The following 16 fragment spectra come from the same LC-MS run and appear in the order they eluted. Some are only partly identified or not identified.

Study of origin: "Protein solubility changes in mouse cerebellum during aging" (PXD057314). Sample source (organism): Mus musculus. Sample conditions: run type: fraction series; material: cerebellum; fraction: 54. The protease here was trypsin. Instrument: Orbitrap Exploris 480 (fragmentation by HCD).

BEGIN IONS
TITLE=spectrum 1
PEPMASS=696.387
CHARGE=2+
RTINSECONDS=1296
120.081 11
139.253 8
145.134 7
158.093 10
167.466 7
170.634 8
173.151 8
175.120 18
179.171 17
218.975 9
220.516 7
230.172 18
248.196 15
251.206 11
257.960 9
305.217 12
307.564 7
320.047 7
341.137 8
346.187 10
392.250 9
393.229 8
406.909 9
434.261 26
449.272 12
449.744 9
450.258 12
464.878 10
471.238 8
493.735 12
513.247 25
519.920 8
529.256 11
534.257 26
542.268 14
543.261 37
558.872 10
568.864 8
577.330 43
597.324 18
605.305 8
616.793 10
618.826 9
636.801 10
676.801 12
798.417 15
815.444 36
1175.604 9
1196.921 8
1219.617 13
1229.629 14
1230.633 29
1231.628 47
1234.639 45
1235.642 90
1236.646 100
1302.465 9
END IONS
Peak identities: 175.120 = y1 +R | 346.187 = y3 +NG | 605.305 = y6 +TGT | 815.444 = y8 +PL | 392.250 = b1 +(+304.21)-S | 449.272 = b2 +G | 577.330 = b3 +Q | 158.093 = y1-NH3 | 798.417 = y8-NH3 | 305.217 = cleaved tag
Peptide matches:
1. (+304.21)-SGQPLTGTNGR (80%)
2. another sequence or form (20%)

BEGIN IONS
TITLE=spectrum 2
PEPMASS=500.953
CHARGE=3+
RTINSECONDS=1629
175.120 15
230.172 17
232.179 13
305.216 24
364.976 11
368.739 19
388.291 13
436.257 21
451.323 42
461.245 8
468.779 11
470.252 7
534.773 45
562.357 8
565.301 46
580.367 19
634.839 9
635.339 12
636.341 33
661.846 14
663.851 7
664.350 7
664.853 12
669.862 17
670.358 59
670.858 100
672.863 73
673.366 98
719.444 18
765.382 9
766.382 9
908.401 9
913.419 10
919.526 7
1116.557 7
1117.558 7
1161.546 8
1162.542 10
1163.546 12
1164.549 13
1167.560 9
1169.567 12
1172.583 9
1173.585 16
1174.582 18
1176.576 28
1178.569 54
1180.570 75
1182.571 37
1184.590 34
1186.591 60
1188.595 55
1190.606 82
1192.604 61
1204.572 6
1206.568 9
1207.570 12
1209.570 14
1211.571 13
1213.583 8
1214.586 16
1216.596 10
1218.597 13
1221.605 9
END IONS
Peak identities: 451.323 = y1 +K(+304.21) | 580.367 = y2 +E | 368.739 = y3++ +R | 468.779 = y5++ +AE | 436.257 = b1 +(+304.21)-M | 565.301 = b2 +E | 636.341 = b3 +A | 765.382 = b4 +E | 461.245 = b5++ +R | 562.357 = y2-H2O | 719.444 = y3-NH3 | 919.526 = y5-NH3 | 305.216 = cleaved tag
Peptide matches:
1. (+304.21)-MEAEREK(+304.21) (99%)
Formula: C51[13C]14H111N13[15N]4O20S | Calculated mass: 1499.8263 Da | From protein: Complexin-2 (Cplx2, P84086) | Stretches of unproven order: none

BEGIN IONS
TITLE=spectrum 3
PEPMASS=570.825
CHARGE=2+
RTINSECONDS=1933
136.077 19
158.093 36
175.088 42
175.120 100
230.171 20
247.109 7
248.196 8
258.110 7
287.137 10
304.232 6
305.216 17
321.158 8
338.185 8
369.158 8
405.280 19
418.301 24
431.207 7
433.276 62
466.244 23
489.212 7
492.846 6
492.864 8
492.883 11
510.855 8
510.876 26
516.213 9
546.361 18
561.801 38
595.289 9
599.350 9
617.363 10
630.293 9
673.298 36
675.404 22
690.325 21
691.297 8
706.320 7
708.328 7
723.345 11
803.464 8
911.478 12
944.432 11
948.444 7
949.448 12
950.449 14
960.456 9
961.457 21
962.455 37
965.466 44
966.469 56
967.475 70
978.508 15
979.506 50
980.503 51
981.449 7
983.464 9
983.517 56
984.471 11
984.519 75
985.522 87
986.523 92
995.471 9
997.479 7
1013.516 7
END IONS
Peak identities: 175.120 = y1 +R | 338.185 = y2 +Y | 466.244 = y4 +AG | 595.289 = y5 +E | 433.276 = b1 +(+304.21)-Q | 546.361 = b2 +I | 675.404 = b3 +E | 803.464 = b5 +AG | 158.093 = y1-NH3 | 321.158 = y2-NH3 | 405.280 = a1 | 258.110 = int EAG | 136.077 = Y immonium | 305.216 = cleaved tag
Peptide matches:
1. (+304.21)-QIEAGYR (55%)
2. another sequence or form (45%)

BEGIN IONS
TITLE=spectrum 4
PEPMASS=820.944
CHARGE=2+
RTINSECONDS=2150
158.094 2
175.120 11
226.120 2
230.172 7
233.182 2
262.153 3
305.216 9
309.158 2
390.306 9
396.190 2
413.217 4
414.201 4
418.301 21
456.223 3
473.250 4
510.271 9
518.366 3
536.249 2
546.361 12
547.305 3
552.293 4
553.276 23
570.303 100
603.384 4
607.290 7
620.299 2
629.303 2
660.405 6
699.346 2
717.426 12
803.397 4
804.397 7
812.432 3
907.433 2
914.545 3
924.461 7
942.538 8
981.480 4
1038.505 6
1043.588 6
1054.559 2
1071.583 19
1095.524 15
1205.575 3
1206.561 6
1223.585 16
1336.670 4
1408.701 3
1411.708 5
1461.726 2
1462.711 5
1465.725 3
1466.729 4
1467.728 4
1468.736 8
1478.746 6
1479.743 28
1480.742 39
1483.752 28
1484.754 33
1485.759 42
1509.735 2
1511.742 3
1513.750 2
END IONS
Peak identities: 175.120 = y1 +R | 262.153 = y2 +S | 473.250 = y4 +PN | 570.303 = y5 +P | 699.346 = y6 +E | 924.461 = y8 +PQ | 981.480 = y9 +G | 1038.505 = y10 +G | 1095.524 = y11 +G | 1223.585 = y12 +Q | 418.301 = b1 +(+304.21)-L | 546.361 = b2 +Q | 603.384 = b3 +G | 660.405 = b4 +G | 717.426 = b5 +G | 942.538 = b7 +PQ | 1071.583 = b8 +E | 158.094 = y1-NH3 | 456.223 = y4-NH3 | 552.293 = y5-H2O | 553.276 = y5-NH3 | 907.433 = y8-NH3 | 1205.575 = y12-H2O | 1206.561 = y12-NH3 | 1054.559 = b8-NH3 | 390.306 = a1 | 518.366 = a2 | 914.545 = a7 | 1043.588 = a8 | 812.432 = parent-NH3++ | 226.120 = int PQ | 309.158 = int PPN | 396.190 = int PPNS | 305.216 = cleaved tag
Peptide matches:
1. (+304.21)-LQGGGPQEPPNSR (99%)
Formula: C63[13C]7H114N20[15N]2O23 | Calculated mass: 1639.8603 Da | From protein: Kinesin light chain (Klc2, Q91YS4) | Stretches of unproven order: P6-Q7, P10-N11

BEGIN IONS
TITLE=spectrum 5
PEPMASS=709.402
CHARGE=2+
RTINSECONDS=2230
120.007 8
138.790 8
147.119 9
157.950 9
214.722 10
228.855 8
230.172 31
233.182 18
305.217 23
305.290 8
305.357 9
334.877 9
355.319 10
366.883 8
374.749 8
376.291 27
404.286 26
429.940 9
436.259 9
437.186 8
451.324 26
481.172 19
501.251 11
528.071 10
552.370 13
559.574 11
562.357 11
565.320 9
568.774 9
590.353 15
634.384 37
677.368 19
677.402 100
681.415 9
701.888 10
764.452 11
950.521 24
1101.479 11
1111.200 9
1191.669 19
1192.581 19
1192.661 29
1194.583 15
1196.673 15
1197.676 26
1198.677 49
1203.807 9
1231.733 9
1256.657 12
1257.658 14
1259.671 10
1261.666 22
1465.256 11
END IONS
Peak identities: 451.324 = y1 +K(+304.21) | 552.370 = y2 +T | 681.415 = y3 +E | 404.286 = b1 +(+304.21)-V | 590.353 = b3 +GE | 764.452 = y4-CH4SO | 950.521 = y6-CH4SO | 376.291 = a1 | 562.357 = a3 | 677.402 = parent-CH4SO++ | 305.217 = cleaved tag
Peptide matches:
1. (+304.21)-VGEM(+15.99)ETK(+304.21) (65%)
2. another sequence or form (35%)

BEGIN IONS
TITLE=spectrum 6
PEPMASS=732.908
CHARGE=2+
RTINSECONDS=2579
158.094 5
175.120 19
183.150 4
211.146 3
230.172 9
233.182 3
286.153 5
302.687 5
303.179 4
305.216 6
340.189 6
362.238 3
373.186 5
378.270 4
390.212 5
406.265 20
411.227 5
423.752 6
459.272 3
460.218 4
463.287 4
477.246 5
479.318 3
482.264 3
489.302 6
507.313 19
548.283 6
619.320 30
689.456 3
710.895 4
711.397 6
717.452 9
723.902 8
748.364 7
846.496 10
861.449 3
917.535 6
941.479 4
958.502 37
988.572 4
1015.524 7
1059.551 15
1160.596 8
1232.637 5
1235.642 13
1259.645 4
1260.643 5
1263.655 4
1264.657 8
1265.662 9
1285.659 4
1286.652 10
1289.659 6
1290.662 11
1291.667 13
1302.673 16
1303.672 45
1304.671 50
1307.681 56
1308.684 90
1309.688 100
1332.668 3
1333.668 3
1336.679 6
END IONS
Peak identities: 175.120 = y1 +R | 303.179 = y3 +GA | 390.212 = y4 +S | 477.246 = y5 +S | 548.283 = y6 +A | 619.320 = y7 +A | 748.364 = y8 +E | 861.449 = y9 +I | 958.502 = y10 +P | 1059.551 = y11 +T | 406.265 = b1 +(+304.21)-T | 507.313 = b2 +T | 717.452 = b4 +PI | 846.496 = b5 +E | 917.535 = b6 +A | 988.572 = b7 +A | 158.094 = y1-NH3 | 286.153 = y3-NH3 | 373.186 = y4-NH3 | 460.218 = y5-NH3 | 941.479 = y10-NH3 | 489.302 = b2-H2O | 378.270 = a1 | 479.318 = a2 | 689.456 = a4 | 723.902 = parent-H2O++ | 340.189 = int PIE | 411.227 = int PIEA | 482.264 = int PIEAA | 305.216 = cleaved tag
Peptide matches:
1. (+304.21)-TTPIEAASSGAR (99%)
Formula: C55[13C]7H106N16[15N]2O22 | Calculated mass: 1463.7905 Da | From protein: Hematopoietic lineage cell-specific protein (Hcls1, P49710) | Stretches of unproven order: G10-A11

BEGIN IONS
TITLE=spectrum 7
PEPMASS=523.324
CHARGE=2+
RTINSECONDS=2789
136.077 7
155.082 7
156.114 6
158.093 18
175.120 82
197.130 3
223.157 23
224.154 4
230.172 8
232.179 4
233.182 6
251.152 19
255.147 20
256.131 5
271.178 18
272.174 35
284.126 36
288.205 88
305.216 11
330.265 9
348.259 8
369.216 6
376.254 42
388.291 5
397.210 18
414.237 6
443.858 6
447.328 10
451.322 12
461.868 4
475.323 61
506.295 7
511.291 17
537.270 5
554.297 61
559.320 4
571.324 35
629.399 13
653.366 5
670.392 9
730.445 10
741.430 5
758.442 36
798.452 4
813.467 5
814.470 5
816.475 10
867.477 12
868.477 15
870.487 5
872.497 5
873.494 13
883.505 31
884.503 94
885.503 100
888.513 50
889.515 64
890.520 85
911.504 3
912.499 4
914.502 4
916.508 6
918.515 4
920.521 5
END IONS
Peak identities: 175.120 = y1 +R | 288.205 = y2 +L | 571.324 = y5 +PGE | 670.392 = y6 +V | 376.254 = b1 +(+304.21)-A | 475.323 = b2 +V | 629.399 = b4 +PG | 758.442 = b5 +E | 158.093 = y1-NH3 | 271.178 = y2-NH3 | 554.297 = y5-NH3 | 653.366 = y6-NH3 | 348.259 = a1 | 447.328 = a2 | 730.445 = a5 | 284.126 = int PGE | 397.210 = int PGEL | 305.216 = cleaved tag
Peptide matches:
1. (+304.21)-AVPGELR (30%)
2. (+304.21)-AVPGEIR (30%)
3. another sequence or form (40%)
The I/L forms fit the peaks equally well.

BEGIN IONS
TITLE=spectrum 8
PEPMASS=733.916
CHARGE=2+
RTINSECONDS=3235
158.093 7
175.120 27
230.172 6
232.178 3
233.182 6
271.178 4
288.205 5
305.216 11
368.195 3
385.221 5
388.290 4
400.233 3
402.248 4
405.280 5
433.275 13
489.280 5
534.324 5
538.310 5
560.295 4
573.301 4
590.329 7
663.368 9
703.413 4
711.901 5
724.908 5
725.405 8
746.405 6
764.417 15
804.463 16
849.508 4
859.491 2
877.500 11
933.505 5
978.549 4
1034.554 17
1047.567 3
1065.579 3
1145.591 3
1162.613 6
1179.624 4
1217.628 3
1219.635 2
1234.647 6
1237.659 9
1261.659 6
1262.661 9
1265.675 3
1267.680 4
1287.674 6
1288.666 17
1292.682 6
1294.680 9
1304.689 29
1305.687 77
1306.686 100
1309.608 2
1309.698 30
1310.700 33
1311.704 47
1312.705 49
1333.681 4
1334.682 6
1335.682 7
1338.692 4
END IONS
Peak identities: 175.120 = y1 +R | 288.205 = y2 +L | 402.248 = y3 +N | 489.280 = y4 +S | 590.329 = y5 +T | 703.413 = y6 +L | 804.463 = y7 +T | 933.505 = y8 +E | 1034.554 = y9 +T | 433.275 = b1 +(+304.21)-Q | 534.324 = b2 +T | 663.368 = b3 +E | 764.417 = b4 +T | 877.500 = b5 +L | 978.549 = b6 +T | 1065.579 = b7 +S | 1179.624 = b8 +N | 158.093 = y1-NH3 | 271.178 = y2-NH3 | 385.221 = y3-NH3 | 573.301 = y5-NH3 | 746.405 = b4-H2O | 859.491 = b5-H2O | 1047.567 = b7-H2O | 405.280 = a1 | 849.508 = a5 | 724.908 = parent-H2O++ | 725.405 = parent-NH3++ | 305.216 = cleaved tag
Peptide matches:
1. (+304.21)-QTETLTSNLR (99%)
Formula: C55[13C]7H108N16[15N]2O22 | Calculated mass: 1465.8061 Da | From protein: Zinc finger and BTB domain-containing protein 20 (Zbtb20, Q8K0L9) | Stretches of unproven order: none

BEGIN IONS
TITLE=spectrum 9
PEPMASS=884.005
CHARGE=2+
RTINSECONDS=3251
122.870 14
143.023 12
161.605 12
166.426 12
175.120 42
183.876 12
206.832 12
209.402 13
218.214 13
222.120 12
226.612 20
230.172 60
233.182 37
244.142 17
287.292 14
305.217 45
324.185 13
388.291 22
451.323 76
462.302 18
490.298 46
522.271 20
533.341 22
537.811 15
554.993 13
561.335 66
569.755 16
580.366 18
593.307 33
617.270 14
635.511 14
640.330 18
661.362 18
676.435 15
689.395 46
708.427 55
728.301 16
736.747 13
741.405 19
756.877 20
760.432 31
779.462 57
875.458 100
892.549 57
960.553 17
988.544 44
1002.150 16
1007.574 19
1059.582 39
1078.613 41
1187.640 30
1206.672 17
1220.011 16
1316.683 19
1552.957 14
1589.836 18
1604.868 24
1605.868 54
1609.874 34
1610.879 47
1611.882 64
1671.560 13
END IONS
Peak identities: 451.323 = y1 +K(+304.21) | 580.366 = y2 +E | 708.427 = y3 +Q | 779.462 = y4 +A | 892.549 = y5 +L | 1007.574 = y6 +D | 1078.613 = y7 +A | 1206.672 = y8 +Q | 490.298 = b2 +(+304.21)-GQ | 561.335 = b3 +A | 689.395 = b4 +Q | 760.432 = b5 +A | 875.458 = b6 +D | 988.544 = b7 +L | 1059.582 = b8 +A | 1187.640 = b9 +Q | 1316.683 = b10 +E | 462.302 = a2 | 533.341 = a3 | 960.553 = a7 | 305.217 = cleaved tag
Peptide matches:
1. (+304.21)-GQAQADLAQEK(+304.21) (99%)
Formula: C63[13C]14H129N17[15N]4O25 | Calculated mass: 1765.9820 Da | From protein: Nuclear mitotic apparatus protein 1 (Numa1, E9Q7G0) | Stretches of unproven order: G1-Q2

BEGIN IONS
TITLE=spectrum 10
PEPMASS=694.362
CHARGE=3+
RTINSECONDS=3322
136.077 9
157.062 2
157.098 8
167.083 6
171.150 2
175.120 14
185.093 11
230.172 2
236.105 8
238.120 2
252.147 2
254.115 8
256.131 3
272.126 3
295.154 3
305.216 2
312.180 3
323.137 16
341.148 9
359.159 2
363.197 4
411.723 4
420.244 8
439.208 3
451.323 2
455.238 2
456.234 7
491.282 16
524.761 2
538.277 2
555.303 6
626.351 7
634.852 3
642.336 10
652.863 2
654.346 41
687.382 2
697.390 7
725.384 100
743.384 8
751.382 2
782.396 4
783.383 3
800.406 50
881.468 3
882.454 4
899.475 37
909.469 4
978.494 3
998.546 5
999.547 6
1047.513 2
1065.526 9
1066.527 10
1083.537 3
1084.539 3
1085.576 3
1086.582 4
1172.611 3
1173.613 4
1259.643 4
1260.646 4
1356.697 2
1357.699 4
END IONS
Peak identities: 175.120 = y1 +R | 312.180 = y2 +H | 456.234 = y4 +GS | 555.303 = y5 +V | 642.336 = y6 +S | 743.384 = y7 +T | 800.406 = y8 +G | 899.475 = y9 +V | 998.546 = y10 +V | 1085.576 = y11 +S | 1172.611 = y12 +S | 1259.643 = y13 +S | 1356.697 = y14 +P | 420.244 = b1 +(+304.21)-D | 491.282 = b2 +A | 654.346 = b3 +Y | 725.384 = b4 +A | 909.469 = b6 +PS | 1083.537 = b8 +SS | 295.154 = y2-NH3 | 439.208 = y4-NH3 | 538.277 = y5-NH3 | 782.396 = y8-H2O | 783.383 = y8-NH3 | 881.468 = y9-H2O | 882.454 = y9-NH3 | 978.494 = b7-H2O | 1065.526 = b8-H2O | 626.351 = a3 | 697.390 = a4 | 157.098 = int VG | 167.083 = int PS-H2O | 185.093 = int PS | 238.120 = int APS-H2O | 254.115 = int PSS-H2O | 256.131 = int APS | 272.126 = int PSS | 359.159 = int PSSS | 136.077 = Y immonium | 305.216 = cleaved tag | 999.547 = y10 13C | 1066.527 = b8-H2O 13C | 1084.539 = b8 13C | 1173.613 = y12 13C | 1260.646 = y13 13C
Peptide matches:
1. (+304.21)-DAYAPSSSVVGTSVGSHR (99%)
Formula: C82[13C]7H142N24[15N]2O31 | Calculated mass: 2080.0510 Da | From protein: RNA-binding protein 15 (Rbm15, Q0VBL3) | Stretches of unproven order: G15-S16

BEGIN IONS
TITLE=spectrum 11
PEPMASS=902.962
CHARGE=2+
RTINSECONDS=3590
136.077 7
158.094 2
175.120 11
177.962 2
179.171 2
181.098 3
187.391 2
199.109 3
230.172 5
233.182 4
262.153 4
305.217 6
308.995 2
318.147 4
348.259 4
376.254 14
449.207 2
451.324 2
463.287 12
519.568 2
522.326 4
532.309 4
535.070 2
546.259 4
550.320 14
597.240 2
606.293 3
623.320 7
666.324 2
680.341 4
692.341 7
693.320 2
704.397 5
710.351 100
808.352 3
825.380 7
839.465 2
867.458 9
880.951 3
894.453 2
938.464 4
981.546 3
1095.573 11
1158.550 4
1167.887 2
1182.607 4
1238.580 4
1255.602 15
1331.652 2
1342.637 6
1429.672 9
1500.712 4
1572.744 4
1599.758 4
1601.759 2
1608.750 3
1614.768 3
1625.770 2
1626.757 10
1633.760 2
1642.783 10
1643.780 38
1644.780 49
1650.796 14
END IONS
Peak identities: 175.120 = y1 +R | 262.153 = y2 +S | 623.320 = y5 +PTY | 710.351 = y6 +S | 825.380 = y7 +D | 938.464 = y8 +I | 1158.550 = y10 +GY | 1255.602 = y11 +P | 1342.637 = y12 +S | 1429.672 = y13 +S | 376.254 = b1 +(+304.21)-A | 463.287 = b2 +S | 550.320 = b3 +S | 704.397 = b5 +PG | 867.458 = b6 +Y | 1095.573 = b8 +ID | 1182.607 = b9 +S | 158.094 = y1-NH3 | 606.293 = y5-NH3 | 692.341 = y6-H2O | 693.320 = y6-NH3 | 808.352 = y7-NH3 | 1238.580 = y11-NH3 | 532.309 = b3-H2O | 348.259 = a1 | 522.326 = a3 | 839.465 = a6 | 894.453 = parent-NH3++ | 181.098 = int PT-H2O | 199.109 = int PT | 318.147 = int PGY | 449.207 = int GYID | 546.259 = int PGYID | 136.077 = Y immonium | 305.217 = cleaved tag
Peptide matches:
1. (+304.21)-ASSPGYIDSPTYSR (99%)
Formula: C73[13C]7H122N18[15N]2O27 | Calculated mass: 1803.8964 Da | From protein: Actin-binding LIM protein 3 (Ablim3, Q69ZX8) | Stretches of unproven order: P10-Y12

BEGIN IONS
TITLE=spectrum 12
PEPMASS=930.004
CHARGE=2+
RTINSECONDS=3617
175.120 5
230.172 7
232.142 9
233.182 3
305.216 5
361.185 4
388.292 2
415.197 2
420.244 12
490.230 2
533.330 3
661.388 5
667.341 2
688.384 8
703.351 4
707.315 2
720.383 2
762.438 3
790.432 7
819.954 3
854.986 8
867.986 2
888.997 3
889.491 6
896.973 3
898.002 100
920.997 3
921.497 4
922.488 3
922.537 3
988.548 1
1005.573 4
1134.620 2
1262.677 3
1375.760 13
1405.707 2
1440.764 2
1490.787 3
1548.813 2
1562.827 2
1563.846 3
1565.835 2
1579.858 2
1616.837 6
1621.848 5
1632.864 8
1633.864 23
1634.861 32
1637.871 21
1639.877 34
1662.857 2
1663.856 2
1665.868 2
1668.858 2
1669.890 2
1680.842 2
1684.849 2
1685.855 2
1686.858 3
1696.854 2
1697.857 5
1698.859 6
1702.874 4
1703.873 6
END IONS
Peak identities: 175.120 = y1 +R | 232.142 = y2 +G | 361.185 = y3 +E | 490.230 = y4 +E | 922.537 = y5 +K(+304.21) | 720.383 = y9++ | 420.244 = b1 +(+304.21)-D | 533.330 = b2 +L | 661.388 = b3 +Q | 790.432 = b4 +E | 1005.573 = y6-CH4SO | 1134.620 = y7-CH4SO | 1262.677 = y8-CH4SO | 1375.760 = y9-CH4SO | 688.384 = y9-CH4SO++ | 762.438 = a4 | 898.002 = parent-CH4SO++ | 920.997 = parent-H2O++ | 305.216 = cleaved tag | 921.497 = parent-H2O++ 13C
Peptide matches:
1. (+304.21)-DLQEM(+15.99)K(+304.21)EEGR (90%)
Formula: C65[13C]14H133N17[15N]4O27S | Calculated mass: 1857.9752 Da | From protein: Solute carrier family 2, facilitated glucose transporter member 1 (Slc2a1, P17809) | Stretches of unproven order: none

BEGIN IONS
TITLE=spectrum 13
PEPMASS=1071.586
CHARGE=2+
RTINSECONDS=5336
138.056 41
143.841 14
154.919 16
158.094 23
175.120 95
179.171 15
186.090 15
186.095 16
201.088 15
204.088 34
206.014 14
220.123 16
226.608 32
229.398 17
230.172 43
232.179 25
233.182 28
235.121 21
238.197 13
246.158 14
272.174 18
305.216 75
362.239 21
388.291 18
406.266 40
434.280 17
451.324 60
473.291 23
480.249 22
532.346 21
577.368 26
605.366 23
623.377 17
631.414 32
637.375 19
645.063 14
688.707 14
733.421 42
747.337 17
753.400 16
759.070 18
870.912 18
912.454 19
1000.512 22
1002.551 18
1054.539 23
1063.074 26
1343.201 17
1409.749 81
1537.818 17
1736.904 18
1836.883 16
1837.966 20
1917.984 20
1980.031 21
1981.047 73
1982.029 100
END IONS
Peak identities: 175.120 = y1 +R | 1000.512 = y9 | 1409.749 = y14 | 1537.818 = y15 +Q | 1736.904 = y17 +AQ | 406.266 = b1 +(+304.21)-T | 605.366 = b3 +AQ | 733.421 = b4 +Q | 158.094 = y1-NH3 | 577.368 = a3 | 1063.074 = parent-NH3++ | 305.216 = cleaved tag
Peptide matches:
1. (+304.21)-TAQQPAGLALENVASPDR (90%)
Formula: C85[13C]7H153N25[15N]2O31 | Calculated mass: 2141.1401 Da | From protein: Junctional cadherin 5-associated protein (Jcad, Q5DTX6) | Stretches of unproven order: A2-Q3, P5-A9, L10-D17

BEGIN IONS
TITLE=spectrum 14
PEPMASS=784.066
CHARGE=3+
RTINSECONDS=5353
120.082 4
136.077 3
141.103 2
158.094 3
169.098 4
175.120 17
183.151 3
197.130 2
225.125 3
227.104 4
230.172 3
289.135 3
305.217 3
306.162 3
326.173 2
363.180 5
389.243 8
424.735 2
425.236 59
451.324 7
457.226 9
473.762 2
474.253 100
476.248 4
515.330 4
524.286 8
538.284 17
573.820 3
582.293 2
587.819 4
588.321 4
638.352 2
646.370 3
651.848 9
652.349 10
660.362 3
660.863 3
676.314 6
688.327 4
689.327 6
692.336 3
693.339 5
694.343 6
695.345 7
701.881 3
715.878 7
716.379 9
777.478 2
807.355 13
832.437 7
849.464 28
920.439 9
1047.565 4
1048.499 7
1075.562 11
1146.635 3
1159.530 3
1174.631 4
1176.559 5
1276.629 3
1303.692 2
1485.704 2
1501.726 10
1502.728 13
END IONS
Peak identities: 175.120 = y1 +R | 306.162 = y2 +M | 474.253 = y4 +PA | 676.314 = y6 +SD | 807.355 = y7 +M | 920.439 = y8 +I | 1048.499 = y9 +Q | 1176.559 = y10 +Q | 1501.726 = y13 +PEV | 849.464 = b5 | 425.236 = b5++ | 473.762 = b6++ +P | 1075.562 = b7 +E | 538.284 = b7++ | 1174.631 = b8 +V | 587.819 = b8++ | 651.848 = b9++ +Q | 715.878 = b10++ +Q | 158.094 = y1-NH3 | 289.135 = y2-NH3 | 457.226 = y4-NH3 | 1159.530 = y10-NH3 | 515.330 = b2-NH3 | 646.370 = b3-NH3 | 832.437 = b5-NH3 | 1047.565 = a7 | 1146.635 = a8 | 141.103 = int PA-CO | 169.098 = int PA | 227.104 = int PE | 326.173 = int PEV | 582.293 = int PEVQQ | 305.217 = cleaved tag | 588.321 = b8++ 13C | 652.349 = b9++ 13C | 716.379 = b10++ 13C | 1502.728 = y13 13C
Peptide matches:
1. (+304.21)-RAMADPEVQQIMSDPAMR (99%)
Formula: C91[13C]7H165N27[15N]2O31S3 | Calculated mass: 2349.1564 Da | From protein: Stress-induced-phosphoprotein 1 (Stip1, Q60864) | Stretches of unproven order: R1-D5, S13-D14, P15-A16

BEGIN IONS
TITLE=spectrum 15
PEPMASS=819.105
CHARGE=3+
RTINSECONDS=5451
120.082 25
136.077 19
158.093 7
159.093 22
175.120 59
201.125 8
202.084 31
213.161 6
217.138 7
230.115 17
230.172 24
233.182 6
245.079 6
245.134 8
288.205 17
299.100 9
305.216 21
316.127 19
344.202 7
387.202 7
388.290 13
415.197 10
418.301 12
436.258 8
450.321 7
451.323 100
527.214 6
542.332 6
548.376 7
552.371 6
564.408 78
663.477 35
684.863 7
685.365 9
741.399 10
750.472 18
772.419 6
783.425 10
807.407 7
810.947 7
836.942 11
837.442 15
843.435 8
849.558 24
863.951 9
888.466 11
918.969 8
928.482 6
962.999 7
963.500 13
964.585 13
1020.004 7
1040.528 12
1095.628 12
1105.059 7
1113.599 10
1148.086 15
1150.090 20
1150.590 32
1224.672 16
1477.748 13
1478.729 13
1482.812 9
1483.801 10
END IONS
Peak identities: 175.120 = y1 +R | 288.205 = y2 +L | 772.419 = y12++ | 836.942 = y13++ +E | 418.301 = b1 +(+304.21)-L | 783.425 = b4 +YSD | 1040.528 = b6 +EQ | 158.093 = y1-NH3 | 1113.599 = y9-NH3 | 136.077 = Y immonium | 159.093 = W immonium | 305.216 = cleaved tag | 837.442 = y13++ 13C
Peptide matches:
1. (+304.21)-LYSDEQWVEVERTEVLR (90%)
Formula: C103[13C]7H172N26[15N]2O35 | Calculated mass: 2454.2715 Da | From protein: Copine-6 (Cpne6, Q9Z140) | Stretches of unproven order: Y2-D4, W7-V15

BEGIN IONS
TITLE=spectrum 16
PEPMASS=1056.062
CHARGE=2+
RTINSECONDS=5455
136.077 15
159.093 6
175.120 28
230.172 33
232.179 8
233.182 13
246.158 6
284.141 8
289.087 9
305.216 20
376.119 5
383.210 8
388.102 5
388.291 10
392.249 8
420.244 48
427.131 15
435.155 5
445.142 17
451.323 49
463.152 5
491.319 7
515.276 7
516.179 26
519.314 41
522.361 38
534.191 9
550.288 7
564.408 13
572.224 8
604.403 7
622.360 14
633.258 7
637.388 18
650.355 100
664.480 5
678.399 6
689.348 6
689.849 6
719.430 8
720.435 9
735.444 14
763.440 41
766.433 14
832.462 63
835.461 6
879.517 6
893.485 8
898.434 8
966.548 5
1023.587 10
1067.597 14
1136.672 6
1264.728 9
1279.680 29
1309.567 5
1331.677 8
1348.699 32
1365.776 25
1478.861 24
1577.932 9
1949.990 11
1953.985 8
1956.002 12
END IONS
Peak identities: 175.120 = y1 +R | 246.158 = y2 +A | 1023.587 = y6 | 1136.672 = y7 +I | 1264.728 = y8 +Q | 1365.776 = y9 +T | 1478.861 = y10 +I | 1577.932 = y11 +V | 289.087 = b2 +(+42.01)-MD | 376.119 = b3 +S | 463.152 = b4 +S | 534.191 = b5 +A | 633.258 = b6 +V | 445.142 = b4-H2O | 516.179 = b5-H2O | 435.155 = a4 | 305.216 = cleaved tag
Peptide matches:
1. (+42.01)-MDSSAVITQISK(+304.21)EEAR (99%)
Formula: C82[13C]7H152N22[15N]2O32S | Calculated mass: 2110.0901 Da | From protein: Carboxy-terminal domain RNA polymerase II polypeptide A small phosphatase 1 (Ctdsp1, P58466) | Stretches of unproven order: M1-D2, S11-E14